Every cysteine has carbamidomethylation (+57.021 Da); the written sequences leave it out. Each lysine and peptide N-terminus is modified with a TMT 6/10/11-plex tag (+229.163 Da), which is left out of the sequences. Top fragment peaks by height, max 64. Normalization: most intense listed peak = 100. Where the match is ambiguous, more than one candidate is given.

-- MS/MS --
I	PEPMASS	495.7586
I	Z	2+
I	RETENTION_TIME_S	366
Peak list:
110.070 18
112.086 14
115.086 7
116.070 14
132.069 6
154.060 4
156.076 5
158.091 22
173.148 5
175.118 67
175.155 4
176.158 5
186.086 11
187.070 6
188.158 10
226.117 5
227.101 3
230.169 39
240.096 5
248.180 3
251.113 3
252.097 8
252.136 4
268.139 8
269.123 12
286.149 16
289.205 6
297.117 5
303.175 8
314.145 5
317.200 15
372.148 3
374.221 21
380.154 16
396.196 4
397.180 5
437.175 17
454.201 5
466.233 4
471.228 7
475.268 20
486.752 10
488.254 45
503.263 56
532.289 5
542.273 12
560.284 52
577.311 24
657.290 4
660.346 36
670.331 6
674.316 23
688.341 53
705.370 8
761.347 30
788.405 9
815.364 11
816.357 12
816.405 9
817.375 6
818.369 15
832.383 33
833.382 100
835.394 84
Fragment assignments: 175.12 y1, 303.18 y2, 488.25 y4, 674.32 y6, 317.20 b1, 374.22 b2, 503.26 b3, 560.28 b4, 688.34 b5, 816.41 b6, 158.09 y1-NH3, 286.15 y2-NH3, 471.23 y4-NH3, 657.29 y6-NH3, 542.27 b4-H2O, 670.33 b5-H2O, 289.21 a1, 475.27 a3, 532.29 a4, 660.35 a5, 788.41 a6, 486.75 prec-H2O 2+, 186.09 int GQ, 187.07 int GE, 314.15 int GQQ, 372.15 int GEGQ, 112.09 immonium R-NH3, 230.17 cleaved tag
Rank 1: SGEGQQR
Probability correct: 99%
Elemental formula: C36[13C]4H68N13[15N]O15; Calculated mass: 989.5093 Da; Error: -6.7 ppm; Matched intensity: 53%; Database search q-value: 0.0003; Precursor neutral mass: 989.503 Da

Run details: Cleavage enzyme: trypsin. Frag. method: HCD.